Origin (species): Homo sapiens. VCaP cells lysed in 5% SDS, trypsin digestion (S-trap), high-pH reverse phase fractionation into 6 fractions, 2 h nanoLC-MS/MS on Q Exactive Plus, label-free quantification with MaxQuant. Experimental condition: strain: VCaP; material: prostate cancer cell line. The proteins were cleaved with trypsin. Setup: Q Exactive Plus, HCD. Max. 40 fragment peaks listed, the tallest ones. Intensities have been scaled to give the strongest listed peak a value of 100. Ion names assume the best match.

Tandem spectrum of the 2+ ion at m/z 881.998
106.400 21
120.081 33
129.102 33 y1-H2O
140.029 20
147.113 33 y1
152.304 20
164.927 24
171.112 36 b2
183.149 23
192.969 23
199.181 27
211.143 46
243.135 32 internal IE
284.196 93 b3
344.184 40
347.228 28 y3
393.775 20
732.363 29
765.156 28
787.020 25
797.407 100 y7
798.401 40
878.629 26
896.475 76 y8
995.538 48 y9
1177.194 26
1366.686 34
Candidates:
#1 VAIIEELVVGYETSLK (confidence 99%)
Modified residues: none; Theoretical neutral mass: 1761.9764 Da; Intensity explained: 49%; Bond coverage: 7 of 15; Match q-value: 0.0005; Source protein: N-alpha-acetyltransferase 15, NatA auxiliary subunit (NAA15, Q9BXJ9); Residues: 339-354; Protein's organism: Homo sapiens; Order not fixed by the main ion series: V1-A2, I4-L7, G10-T13, S14-L15